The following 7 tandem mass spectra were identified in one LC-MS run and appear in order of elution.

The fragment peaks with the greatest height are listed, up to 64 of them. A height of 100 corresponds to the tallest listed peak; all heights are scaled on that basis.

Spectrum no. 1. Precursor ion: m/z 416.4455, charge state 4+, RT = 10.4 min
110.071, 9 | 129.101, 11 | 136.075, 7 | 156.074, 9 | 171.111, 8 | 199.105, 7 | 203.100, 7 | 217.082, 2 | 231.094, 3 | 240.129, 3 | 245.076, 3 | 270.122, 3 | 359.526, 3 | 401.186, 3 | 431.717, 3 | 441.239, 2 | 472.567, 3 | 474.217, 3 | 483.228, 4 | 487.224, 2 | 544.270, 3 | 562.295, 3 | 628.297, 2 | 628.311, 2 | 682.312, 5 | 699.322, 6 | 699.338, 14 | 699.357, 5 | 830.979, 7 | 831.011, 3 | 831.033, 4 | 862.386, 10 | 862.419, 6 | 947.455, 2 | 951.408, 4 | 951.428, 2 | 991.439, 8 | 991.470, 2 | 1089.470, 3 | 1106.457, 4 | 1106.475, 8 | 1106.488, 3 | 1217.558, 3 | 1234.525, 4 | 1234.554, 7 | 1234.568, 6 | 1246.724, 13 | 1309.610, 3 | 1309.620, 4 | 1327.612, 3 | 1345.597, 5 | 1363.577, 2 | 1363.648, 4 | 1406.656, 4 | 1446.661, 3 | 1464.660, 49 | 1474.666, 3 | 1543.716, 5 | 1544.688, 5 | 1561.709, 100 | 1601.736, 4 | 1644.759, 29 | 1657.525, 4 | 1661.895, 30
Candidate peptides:
* TPTEKDEYACRVNH (0.99)
Theoretical neutral mass: 1661.7468 Da | Precursor mass error: +3.7 ppm | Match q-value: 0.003 | Species: Homo sapiens
Marked peaks:
110.071, 9 imm H | 129.101, 11 ? | 136.075, 7 imm Y | 156.074, 9 y1+ | 171.111, 8 a2+ | 199.105, 7 b2+ | 203.100, 7 internal TE-CO | 217.082, 2 internal DE-CO | 231.094, 3 internal TE | 240.129, 3 ? | 245.076, 3 internal DE | 270.122, 3 y2+ | 359.526, 3 ? | 401.186, 3 b7++ | 431.717, 3 y7++ | 441.239, 2 ? | 472.567, 3 ? | 474.217, 3 b8-NH3++ | 483.228, 4 ? | 487.224, 2 y8-H2O++ | 544.270, 3 ? | 562.295, 3 ? | 628.297, 2 y5+ | 628.311, 2 ? | 682.312, 5 y11++ | 699.322, 6 ? | 699.338, 14 y6+ | 699.357, 5 ? | 830.979, 7 ? | 831.011, 3 ? | 831.033, 4 ? | 862.386, 10 y7+ | 862.419, 6 ? | 947.455, 2 ? | 951.408, 4 ? | 951.428, 2 ? | 991.439, 8 y8+ | 991.470, 2 ? | 1089.470, 3 y9-NH3+ | 1106.457, 4 ? | 1106.475, 8 y9+ | 1106.488, 3 ? | 1217.558, 3 y10-NH3+ | 1234.525, 4 ? | 1234.554, 7 ? | 1234.568, 6 y10+ | 1246.724, 13 ? | 1309.610, 3 ? | 1309.620, 4 ? | 1327.612, 3 ? | 1345.597, 5 y11-H2O+ | 1363.577, 2 y11+ | 1363.648, 4 ? | 1406.656, 4 ? | 1446.661, 3 y12-H2O+ | 1464.660, 49 y12+ | 1474.666, 3 ? | 1543.716, 5 y13-H2O+ | 1544.688, 5 y13-NH3+ | 1561.709, 100 y13+ | 1601.736, 4 ? | 1644.759, 29 ? | 1657.525, 4 ? | 1661.895, 30 ?

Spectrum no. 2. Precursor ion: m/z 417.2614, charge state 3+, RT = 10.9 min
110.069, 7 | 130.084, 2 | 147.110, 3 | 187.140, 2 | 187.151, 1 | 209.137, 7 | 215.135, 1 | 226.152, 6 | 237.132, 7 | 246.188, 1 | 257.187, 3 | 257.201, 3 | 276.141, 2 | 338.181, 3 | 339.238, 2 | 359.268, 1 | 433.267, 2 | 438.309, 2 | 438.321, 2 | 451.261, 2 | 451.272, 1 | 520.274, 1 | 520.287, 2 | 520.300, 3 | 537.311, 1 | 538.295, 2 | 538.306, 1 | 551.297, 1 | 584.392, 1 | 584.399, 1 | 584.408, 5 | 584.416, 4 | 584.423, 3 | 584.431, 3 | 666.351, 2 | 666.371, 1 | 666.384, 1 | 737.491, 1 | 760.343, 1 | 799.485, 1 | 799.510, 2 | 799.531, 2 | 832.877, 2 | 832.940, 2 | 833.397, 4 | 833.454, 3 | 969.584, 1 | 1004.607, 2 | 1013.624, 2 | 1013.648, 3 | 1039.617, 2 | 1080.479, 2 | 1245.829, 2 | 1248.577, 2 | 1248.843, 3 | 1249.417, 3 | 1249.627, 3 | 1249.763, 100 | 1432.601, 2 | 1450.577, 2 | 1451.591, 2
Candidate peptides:
* HVTLSQPKIVK (0.99)
Theoretical neutral mass: 1248.7554 Da | Precursor mass error: +5.6 ppm | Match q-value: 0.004 | Species: Homo sapiens
Marked peaks:
110.069, 7 imm H | 130.084, 2 y1-NH3+ | 147.110, 3 y1+ | 187.140, 2 ? | 187.151, 1 ? | 209.137, 7 a2+ | 215.135, 1 ? | 226.152, 6 ? | 237.132, 7 b2+ | 246.188, 1 y2+ | 257.187, 3 ? | 257.201, 3 ? | 276.141, 2 ? | 338.181, 3 b3+ | 339.238, 2 internal PKI | 359.268, 1 y3+ | 433.267, 2 b4-H2O+ | 438.309, 2 internal PKIV | 438.321, 2 ? | 451.261, 2 b4+ | 451.272, 1 ? | 520.274, 1 ? | 520.287, 2 b5-H2O+ | 520.300, 3 ? | 537.311, 1 ? | 538.295, 2 b5+ | 538.306, 1 ? | 551.297, 1 ? | 584.392, 1 ? | 584.399, 1 ? | 584.408, 5 ? | 584.416, 4 y5+ | 584.423, 3 ? | 584.431, 3 ? | 666.351, 2 b6+ | 666.371, 1 ? | 666.384, 1 ? | 737.491, 1 ? | 760.343, 1 ? | 799.485, 1 ? | 799.510, 2 y7+ | 799.531, 2 ? | 832.877, 2 ? | 832.940, 2 ? | 833.397, 4 ? | 833.454, 3 ? | 969.584, 1 ? | 1004.607, 2 b9+ | 1013.624, 2 y9+ | 1013.648, 3 ? | 1039.617, 2 ? | 1080.479, 2 ? | 1245.829, 2 ? | 1248.577, 2 ? | 1248.843, 3 ? | 1249.417, 3 ? | 1249.627, 3 ? | 1249.763, 100 parent+ | 1432.601, 2 ? | 1450.577, 2 ? | 1451.591, 2 ?

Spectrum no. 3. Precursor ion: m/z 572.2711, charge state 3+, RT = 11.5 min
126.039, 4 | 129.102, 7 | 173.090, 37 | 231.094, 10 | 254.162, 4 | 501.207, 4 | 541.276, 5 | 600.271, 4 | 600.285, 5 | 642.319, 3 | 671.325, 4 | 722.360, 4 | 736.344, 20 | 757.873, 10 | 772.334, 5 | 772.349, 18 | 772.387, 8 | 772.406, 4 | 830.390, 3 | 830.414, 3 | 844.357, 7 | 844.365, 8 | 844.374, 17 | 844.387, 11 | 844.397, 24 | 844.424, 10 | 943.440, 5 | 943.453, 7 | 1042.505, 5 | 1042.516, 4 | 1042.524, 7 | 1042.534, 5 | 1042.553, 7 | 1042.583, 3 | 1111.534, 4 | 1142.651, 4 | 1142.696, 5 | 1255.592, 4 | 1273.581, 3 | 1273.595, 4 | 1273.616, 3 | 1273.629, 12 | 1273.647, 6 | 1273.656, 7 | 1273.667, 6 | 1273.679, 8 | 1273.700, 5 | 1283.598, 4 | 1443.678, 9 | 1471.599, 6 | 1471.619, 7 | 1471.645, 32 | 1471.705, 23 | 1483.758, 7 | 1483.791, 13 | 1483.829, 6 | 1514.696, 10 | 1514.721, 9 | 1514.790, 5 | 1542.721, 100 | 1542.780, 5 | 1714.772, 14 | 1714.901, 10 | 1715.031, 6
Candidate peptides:
* ATAASATASGPGSGSAPEAGP (0.90)
Theoretical neutral mass: 1713.7806 Da | Precursor mass error: +6.3 ppm | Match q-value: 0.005 | Species: Homo sapiens
Marked peaks:
126.039, 4 ? | 129.102, 7 ? | 173.090, 37 b2+ | 231.094, 10 ? | 254.162, 4 ? | 501.207, 4 ? | 541.276, 5 y6+ | 600.271, 4 ? | 600.285, 5 ? | 642.319, 3 ? | 671.325, 4 ? | 722.360, 4 ? | 736.344, 20 ? | 757.873, 10 ? | 772.334, 5 ? | 772.349, 18 y9+ | 772.387, 8 ? | 772.406, 4 ? | 830.390, 3 ? | 830.414, 3 ? | 844.357, 7 ? | 844.365, 8 ? | 844.374, 17 ? | 844.387, 11 ? | 844.397, 24 ? | 844.424, 10 ? | 943.440, 5 ? | 943.453, 7 b12+ | 1042.505, 5 ? | 1042.516, 4 ? | 1042.524, 7 ? | 1042.534, 5 ? | 1042.553, 7 ? | 1042.583, 3 ? | 1111.534, 4 ? | 1142.651, 4 ? | 1142.696, 5 ? | 1255.592, 4 ? | 1273.581, 3 ? | 1273.595, 4 ? | 1273.616, 3 ? | 1273.629, 12 ? | 1273.647, 6 ? | 1273.656, 7 ? | 1273.667, 6 ? | 1273.679, 8 ? | 1273.700, 5 ? | 1283.598, 4 ? | 1443.678, 9 a18+ | 1471.599, 6 ? | 1471.619, 7 ? | 1471.645, 32 b18+ | 1471.705, 23 ? | 1483.758, 7 ? | 1483.791, 13 ? | 1483.829, 6 ? | 1514.696, 10 ? | 1514.721, 9 a19+ | 1514.790, 5 ? | 1542.721, 100 b19+ | 1542.780, 5 ? | 1714.772, 14 parent+ | 1714.901, 10 ? | 1715.031, 6 ?

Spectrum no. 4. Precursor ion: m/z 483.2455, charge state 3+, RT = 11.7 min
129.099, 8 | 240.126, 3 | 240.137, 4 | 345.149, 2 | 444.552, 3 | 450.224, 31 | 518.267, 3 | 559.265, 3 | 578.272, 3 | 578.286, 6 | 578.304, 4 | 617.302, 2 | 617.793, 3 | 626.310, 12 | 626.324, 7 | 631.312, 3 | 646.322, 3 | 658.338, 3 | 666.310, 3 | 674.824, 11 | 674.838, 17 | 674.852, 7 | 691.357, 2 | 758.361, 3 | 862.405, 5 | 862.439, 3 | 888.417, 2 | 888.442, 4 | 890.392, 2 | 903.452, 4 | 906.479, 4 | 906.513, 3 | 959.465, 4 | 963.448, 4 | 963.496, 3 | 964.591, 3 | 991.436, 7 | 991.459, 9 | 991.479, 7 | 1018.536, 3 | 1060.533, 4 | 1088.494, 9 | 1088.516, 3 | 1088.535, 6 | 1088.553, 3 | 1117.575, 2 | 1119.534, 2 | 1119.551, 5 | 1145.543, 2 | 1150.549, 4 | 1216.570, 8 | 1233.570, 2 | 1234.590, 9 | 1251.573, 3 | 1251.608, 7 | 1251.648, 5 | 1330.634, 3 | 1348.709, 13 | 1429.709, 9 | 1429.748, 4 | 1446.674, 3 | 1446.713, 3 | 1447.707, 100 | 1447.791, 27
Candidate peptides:
* VPTDEARAFAEKN (0.99)
Theoretical neutral mass: 1446.7103 Da | Precursor mass error: +3.0 ppm | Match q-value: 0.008
Marked peaks:
129.099, 8 ? | 240.126, 3 ? | 240.137, 4 ? | 345.149, 2 ? | 444.552, 3 ? | 450.224, 31 y12+++ | 518.267, 3 y9++ | 559.265, 3 ? | 578.272, 3 ? | 578.286, 6 ? | 578.304, 4 ? | 617.302, 2 y11-H2O++ | 617.793, 3 y11-NH3++ | 626.310, 12 y11++ | 626.324, 7 ? | 631.312, 3 ? | 646.322, 3 ? | 658.338, 3 b12++ | 666.310, 3 y12-NH3++ | 674.824, 11 y12++ | 674.838, 17 ? | 674.852, 7 ? | 691.357, 2 ? | 758.361, 3 ? | 862.405, 5 ? | 862.439, 3 ? | 888.417, 2 ? | 888.442, 4 ? | 890.392, 2 ? | 903.452, 4 ? | 906.479, 4 y8+ | 906.513, 3 ? | 959.465, 4 ? | 963.448, 4 ? | 963.496, 3 ? | 964.591, 3 ? | 991.436, 7 ? | 991.459, 9 ? | 991.479, 7 ? | 1018.536, 3 ? | 1060.533, 4 ? | 1088.494, 9 ? | 1088.516, 3 ? | 1088.535, 6 ? | 1088.553, 3 ? | 1117.575, 2 ? | 1119.534, 2 ? | 1119.551, 5 ? | 1145.543, 2 ? | 1150.549, 4 y10+ | 1216.570, 8 ? | 1233.570, 2 y11-H2O+ | 1234.590, 9 y11-NH3+ | 1251.573, 3 ? | 1251.608, 7 y11+ | 1251.648, 5 ? | 1330.634, 3 y12-H2O+ | 1348.709, 13 ? | 1429.709, 9 ? | 1429.748, 4 ? | 1446.674, 3 ? | 1446.713, 3 ? | 1447.707, 100 parent+ | 1447.791, 27 ?

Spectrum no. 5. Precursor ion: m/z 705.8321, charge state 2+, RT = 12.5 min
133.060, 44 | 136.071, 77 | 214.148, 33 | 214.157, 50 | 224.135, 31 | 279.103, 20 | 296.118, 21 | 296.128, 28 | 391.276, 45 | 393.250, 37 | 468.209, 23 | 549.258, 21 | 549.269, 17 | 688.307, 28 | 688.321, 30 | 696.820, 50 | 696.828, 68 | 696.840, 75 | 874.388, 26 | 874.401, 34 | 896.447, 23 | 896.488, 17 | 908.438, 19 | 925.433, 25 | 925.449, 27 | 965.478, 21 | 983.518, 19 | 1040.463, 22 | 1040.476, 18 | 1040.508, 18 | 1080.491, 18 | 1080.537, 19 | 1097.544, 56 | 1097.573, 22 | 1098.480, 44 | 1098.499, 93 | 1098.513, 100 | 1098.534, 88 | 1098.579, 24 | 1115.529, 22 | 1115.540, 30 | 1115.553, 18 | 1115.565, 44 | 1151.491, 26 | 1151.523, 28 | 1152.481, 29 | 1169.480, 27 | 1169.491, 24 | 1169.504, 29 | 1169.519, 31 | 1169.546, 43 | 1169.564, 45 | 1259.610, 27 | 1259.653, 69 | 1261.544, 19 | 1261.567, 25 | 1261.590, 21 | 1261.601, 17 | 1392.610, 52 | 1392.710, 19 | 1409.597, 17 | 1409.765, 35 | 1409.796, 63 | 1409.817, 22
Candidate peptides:
* QLEDGRTLSDYN (0.90)
Theoretical neutral mass: 1409.6423 Da | Precursor mass error: +5.2 ppm | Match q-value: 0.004
Marked peaks:
133.060, 44 y1+ | 136.071, 77 ? | 214.148, 33 ? | 214.157, 50 a2+ | 224.135, 31 b2-H2O+ | 279.103, 20 ? | 296.118, 21 ? | 296.128, 28 ? | 391.276, 45 ? | 393.250, 37 ? | 468.209, 23 b4-H2O+ | 549.258, 21 ? | 549.269, 17 b10-H2O++ | 688.307, 28 ? | 688.321, 30 ? | 696.820, 50 parent-H2O++ | 696.828, 68 ? | 696.840, 75 ? | 874.388, 26 ? | 874.401, 34 ? | 896.447, 23 b8-NH3+ | 896.488, 17 ? | 908.438, 19 ? | 925.433, 25 y8+ | 925.449, 27 ? | 965.478, 21 ? | 983.518, 19 ? | 1040.463, 22 y9+ | 1040.476, 18 ? | 1040.508, 18 ? | 1080.491, 18 ? | 1080.537, 19 ? | 1097.544, 56 ? | 1097.573, 22 ? | 1098.480, 44 ? | 1098.499, 93 ? | 1098.513, 100 b10-NH3+ | 1098.534, 88 ? | 1098.579, 24 ? | 1115.529, 22 b10+ | 1115.540, 30 ? | 1115.553, 18 ? | 1115.565, 44 ? | 1151.491, 26 y10-H2O+ | 1151.523, 28 ? | 1152.481, 29 y10-NH3+ | 1169.480, 27 ? | 1169.491, 24 ? | 1169.504, 29 y10+ | 1169.519, 31 ? | 1169.546, 43 ? | 1169.564, 45 ? | 1259.610, 27 ? | 1259.653, 69 ? | 1261.544, 19 ? | 1261.567, 25 b11-NH3+ | 1261.590, 21 ? | 1261.601, 17 ? | 1392.610, 52 ? | 1392.710, 19 ? | 1409.597, 17 ? | 1409.765, 35 ? | 1409.796, 63 ? | 1409.817, 22 ?

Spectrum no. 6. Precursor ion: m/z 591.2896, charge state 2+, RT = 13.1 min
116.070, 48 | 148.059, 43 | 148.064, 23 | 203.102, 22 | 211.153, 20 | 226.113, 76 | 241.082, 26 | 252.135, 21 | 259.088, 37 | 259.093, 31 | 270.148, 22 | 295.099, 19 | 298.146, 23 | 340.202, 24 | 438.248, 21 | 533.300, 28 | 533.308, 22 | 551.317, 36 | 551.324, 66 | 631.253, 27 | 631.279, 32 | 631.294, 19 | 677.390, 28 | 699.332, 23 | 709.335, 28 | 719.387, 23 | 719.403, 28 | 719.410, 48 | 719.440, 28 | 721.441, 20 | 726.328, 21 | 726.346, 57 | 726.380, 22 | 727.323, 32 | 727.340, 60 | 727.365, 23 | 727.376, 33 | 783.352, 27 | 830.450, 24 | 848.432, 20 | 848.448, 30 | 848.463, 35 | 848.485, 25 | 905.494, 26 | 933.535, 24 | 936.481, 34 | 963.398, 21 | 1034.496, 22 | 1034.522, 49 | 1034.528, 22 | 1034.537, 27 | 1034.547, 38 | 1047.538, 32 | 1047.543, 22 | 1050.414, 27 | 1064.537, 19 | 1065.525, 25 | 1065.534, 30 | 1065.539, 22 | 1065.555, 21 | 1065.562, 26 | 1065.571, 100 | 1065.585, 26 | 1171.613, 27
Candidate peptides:
* LPAPATPAEGEE (0.90)
Theoretical neutral mass: 1180.5612 Da | Precursor mass error: +2.9 ppm | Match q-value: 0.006 | Species: Homo sapiens
Marked peaks:
116.070, 48 ? | 148.059, 43 y1+ | 148.064, 23 ? | 203.102, 22 ? | 211.153, 20 ? | 226.113, 76 ? | 241.082, 26 ? | 252.135, 21 ? | 259.088, 37 ? | 259.093, 31 y2-H2O+ | 270.148, 22 ? | 295.099, 19 ? | 298.146, 23 ? | 340.202, 24 ? | 438.248, 21 ? | 533.300, 28 ? | 533.308, 22 b6-H2O+ | 551.317, 36 b6+ | 551.324, 66 ? | 631.253, 27 y6+ | 631.279, 32 ? | 631.294, 19 ? | 677.390, 28 ? | 699.332, 23 ? | 709.335, 28 ? | 719.387, 23 ? | 719.403, 28 ? | 719.410, 48 b8+ | 719.440, 28 ? | 721.441, 20 ? | 726.328, 21 ? | 726.346, 57 ? | 726.380, 22 ? | 727.323, 32 ? | 727.340, 60 ? | 727.365, 23 ? | 727.376, 33 ? | 783.352, 27 ? | 830.450, 24 b9-H2O+ | 848.432, 20 ? | 848.448, 30 b9+ | 848.463, 35 ? | 848.485, 25 ? | 905.494, 26 b10+ | 933.535, 24 ? | 936.481, 34 ? | 963.398, 21 ? | 1034.496, 22 ? | 1034.522, 49 b11+ | 1034.528, 22 ? | 1034.537, 27 ? | 1034.547, 38 ? | 1047.538, 32 ? | 1047.543, 22 ? | 1050.414, 27 ? | 1064.537, 19 ? | 1065.525, 25 ? | 1065.534, 30 ? | 1065.539, 22 ? | 1065.555, 21 ? | 1065.562, 26 ? | 1065.571, 100 ? | 1065.585, 26 ? | 1171.613, 27 ?

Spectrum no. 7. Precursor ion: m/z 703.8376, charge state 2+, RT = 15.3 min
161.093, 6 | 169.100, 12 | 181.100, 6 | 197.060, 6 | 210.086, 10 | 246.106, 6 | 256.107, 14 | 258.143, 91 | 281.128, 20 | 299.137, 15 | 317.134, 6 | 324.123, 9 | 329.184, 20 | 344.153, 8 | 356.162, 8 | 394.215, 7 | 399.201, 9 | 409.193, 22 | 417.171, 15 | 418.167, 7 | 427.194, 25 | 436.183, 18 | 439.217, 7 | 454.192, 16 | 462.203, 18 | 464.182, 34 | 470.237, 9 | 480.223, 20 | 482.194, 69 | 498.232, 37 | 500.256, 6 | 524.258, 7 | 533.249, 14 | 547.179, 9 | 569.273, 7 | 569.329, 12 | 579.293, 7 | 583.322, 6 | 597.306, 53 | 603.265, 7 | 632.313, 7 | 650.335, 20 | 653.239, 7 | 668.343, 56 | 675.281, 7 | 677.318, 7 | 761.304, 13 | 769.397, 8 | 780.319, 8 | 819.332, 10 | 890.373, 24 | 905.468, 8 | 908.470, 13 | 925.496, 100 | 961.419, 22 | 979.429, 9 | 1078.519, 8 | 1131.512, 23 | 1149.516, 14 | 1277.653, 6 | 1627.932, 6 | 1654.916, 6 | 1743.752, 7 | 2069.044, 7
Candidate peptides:
* [Gln->pyro-Glu]-QPDGTPGGSGAAVAPAA (0.90)
Theoretical neutral mass: 1405.6474 Da | Precursor mass error: +9.4 ppm | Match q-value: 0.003 | Species: Homo sapiens
Marked peaks:
161.093, 6 y2+ | 169.100, 12 internal AP | 181.100, 6 a2+ | 197.060, 6 ? | 210.086, 10 ? | 246.106, 6 ? | 256.107, 14 ? | 258.143, 91 y3+ | 281.128, 20 ? | 299.137, 15 internal PGGS | 317.134, 6 ? | 324.123, 9 b3+ | 329.184, 20 y4+ | 344.153, 8 ? | 356.162, 8 internal PGGSG | 394.215, 7 ? | 399.201, 9 ? | 409.193, 22 ? | 417.171, 15 ? | 418.167, 7 ? | 427.194, 25 internal PGGSGA | 436.183, 18 ? | 439.217, 7 ? | 454.192, 16 a5+ | 462.203, 18 ? | 464.182, 34 b5-H2O+ | 470.237, 9 ? | 480.223, 20 ? | 482.194, 69 b5+ | 498.232, 37 ? | 500.256, 6 ? | 524.258, 7 ? | 533.249, 14 ? | 547.179, 9 ? | 569.273, 7 ? | 569.329, 12 ? | 579.293, 7 ? | 583.322, 6 ? | 597.306, 53 ? | 603.265, 7 ? | 632.313, 7 ? | 650.335, 20 ? | 653.239, 7 ? | 668.343, 56 ? | 675.281, 7 b8-H2O+ | 677.318, 7 ? | 761.304, 13 ? | 769.397, 8 ? | 780.319, 8 b9+ | 819.332, 10 b10-H2O+ | 890.373, 24 b11-H2O+ | 905.468, 8 ? | 908.470, 13 ? | 925.496, 100 y12+ | 961.419, 22 b12-H2O+ | 979.429, 9 b12+ | 1078.519, 8 b13+ | 1131.512, 23 b14-H2O+ | 1149.516, 14 b14+ | 1277.653, 6 y16-H2O+ | 1627.932, 6 ? | 1654.916, 6 ? | 1743.752, 7 ? | 2069.044, 7 ?

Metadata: The sample originates from Homo sapiens. Experimental condition: run type: fraction series; strain: IHW09075; material: HLA-homozygous B lymphoblastoid cells; medium: RPMI with 15% fetal bovine serum and sodium pyruvate; extract: HLA-DQ-bound peptides (SPVL3 antibody affinity eluate); fraction: RP-HPLC fraction 17. Data were acquired on peptides that had not been treated with a protease. Instrument = TripleTOF 5600.